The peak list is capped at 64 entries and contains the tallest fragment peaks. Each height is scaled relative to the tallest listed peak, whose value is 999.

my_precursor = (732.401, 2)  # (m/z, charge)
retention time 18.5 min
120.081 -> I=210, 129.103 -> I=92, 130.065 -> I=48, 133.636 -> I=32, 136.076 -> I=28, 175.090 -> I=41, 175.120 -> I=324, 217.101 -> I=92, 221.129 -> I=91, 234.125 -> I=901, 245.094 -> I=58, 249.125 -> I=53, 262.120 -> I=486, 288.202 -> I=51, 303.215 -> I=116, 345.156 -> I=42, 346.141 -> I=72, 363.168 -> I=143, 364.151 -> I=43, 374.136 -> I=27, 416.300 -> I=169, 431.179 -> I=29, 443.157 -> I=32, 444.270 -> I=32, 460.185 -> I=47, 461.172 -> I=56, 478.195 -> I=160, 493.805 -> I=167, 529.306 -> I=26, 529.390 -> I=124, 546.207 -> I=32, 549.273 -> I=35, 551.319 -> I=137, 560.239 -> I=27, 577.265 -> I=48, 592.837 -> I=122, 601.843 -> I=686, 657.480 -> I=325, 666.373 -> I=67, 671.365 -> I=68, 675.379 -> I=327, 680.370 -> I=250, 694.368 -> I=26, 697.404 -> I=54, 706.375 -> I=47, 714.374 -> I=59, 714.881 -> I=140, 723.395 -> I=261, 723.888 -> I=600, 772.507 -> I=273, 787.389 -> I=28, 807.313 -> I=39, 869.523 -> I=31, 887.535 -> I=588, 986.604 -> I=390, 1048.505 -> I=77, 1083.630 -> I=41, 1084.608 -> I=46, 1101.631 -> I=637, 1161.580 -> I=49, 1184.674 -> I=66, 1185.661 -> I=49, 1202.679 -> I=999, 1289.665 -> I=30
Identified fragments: {"175.120": "y1", "303.215": "y2", "416.300": "y3", "529.390": "y4", "657.480": "y5", "772.507": "y6", "887.535": "y7", "444.270": "y7^2", "986.604": "y8", "493.805": "y8^2", "1101.631": "y9", "551.319": "y9^2", "1202.679": "y10", "601.843": "y10^2", "675.379": "y11^2", "262.120": "b2", "363.168": "b3", "478.195": "b4", "577.265": "b5", "807.313": "b7", "1048.505": "b9", "1161.580": "b10", "869.523": "y7-18", "1084.608": "y9-17", "1184.674": "y10-18", "1185.661": "y10-17", "592.837": "y10-18^2", "666.373": "y11-18^2", "245.094": "b2-17", "345.156": "b3-18", "346.141": "b3-17", "460.185": "b4-18", "461.172": "b4-17", "560.239": "b5-17", "234.125": "a2", "549.273": "a5", "723.395": "p-18^2", "723.888": "p-17^2", "221.129": "int. FT-28", "249.125": "int. FT", "364.151": "int. FTD", "431.179": "int. TDVD", "120.081": "immonium F"}
Interpretation: NFTDVDDKIIKR
How sure: 99%
Modified residues: none; Elemental formula: C64H106N18O21; Theoretical neutral mass: 1462.7780 Da; Matched intensity: 88%; Protein match: Cysteine--tRNA ligase (cysS, Q72BQ5); Position in protein: 65-76; Protein's organism: Nitratidesulfovibrio vulgaris; Order not fixed by the main ion series: none

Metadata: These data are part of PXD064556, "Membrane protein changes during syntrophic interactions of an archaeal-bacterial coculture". The study covers Nitratidesulfovibrio vulgaris str. Hildenborough and Methanococcus maripaludis S2. Conditions of this sample: material: whole cells; medium: CCMA medium, anaerobic, 37 °C; time: stationary phase. Digestion: trypsin. These are HCD spectra acquired on Orbitrap Exploris 480.